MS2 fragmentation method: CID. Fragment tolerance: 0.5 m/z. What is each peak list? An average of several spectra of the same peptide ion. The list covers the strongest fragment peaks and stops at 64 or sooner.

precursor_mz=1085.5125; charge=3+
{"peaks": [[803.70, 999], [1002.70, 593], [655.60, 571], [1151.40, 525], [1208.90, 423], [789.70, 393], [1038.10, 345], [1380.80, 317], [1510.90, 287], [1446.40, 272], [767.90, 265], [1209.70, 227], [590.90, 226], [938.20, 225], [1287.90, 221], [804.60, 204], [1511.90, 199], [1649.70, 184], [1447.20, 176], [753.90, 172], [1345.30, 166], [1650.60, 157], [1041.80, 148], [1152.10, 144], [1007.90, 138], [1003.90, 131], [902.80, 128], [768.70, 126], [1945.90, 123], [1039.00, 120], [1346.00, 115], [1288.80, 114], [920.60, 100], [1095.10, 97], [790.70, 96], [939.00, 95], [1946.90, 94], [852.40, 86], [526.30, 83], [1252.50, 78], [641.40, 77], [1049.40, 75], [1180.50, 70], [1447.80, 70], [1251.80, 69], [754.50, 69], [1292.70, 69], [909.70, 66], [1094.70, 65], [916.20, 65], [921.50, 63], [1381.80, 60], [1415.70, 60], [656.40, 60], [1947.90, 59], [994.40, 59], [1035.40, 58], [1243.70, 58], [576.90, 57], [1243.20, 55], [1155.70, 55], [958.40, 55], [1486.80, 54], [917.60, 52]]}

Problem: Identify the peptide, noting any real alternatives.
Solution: GPAAARASRAAAEEPQAPTAEAILDSADAMETD
Assignment confidence: 0.99

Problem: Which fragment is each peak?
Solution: 1649.70 y16 | 1945.90 y19 | 909.70 b10 | 526.30 b12^2 | 590.90 b13^2 | 655.60 b14^2 | 803.70 b17^2 | 852.40 b18^2 | 902.80 b19^2 | 938.20 b20^2 | 1002.70 b21^2 | 1038.10 b22^2 | 1094.70 b23^2 | 1151.40 b24^2 | 1208.90 b25^2 | 1252.50 b26^2 | 1287.90 b27^2 | 1345.30 b28^2 | 1446.40 b30^2 | 1510.90 b31^2 | 1007.90 b31^3 | 1049.40 y10-H2O | 1292.70 b14-NH3 | 1243.20 b26-H2O^2 | 767.90 b16^2 or b24^3 | 1380.80 b29^2 or y13 | 1650.60 y16 M+1 | 1946.90 y19 M+1

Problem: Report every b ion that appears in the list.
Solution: b10, b12, b13, b14, b17, b18, b19, b20, b21, b22, b23, b24, b25, b26, b27, b28, b30 and b31.

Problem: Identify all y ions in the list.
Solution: y16 and y19.

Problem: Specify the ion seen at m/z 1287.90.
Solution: m/z 1287.90 = b27^2; the first 27 residues (GPAAARASRAAAEEPQAPTAEAILDSA), charge 2+.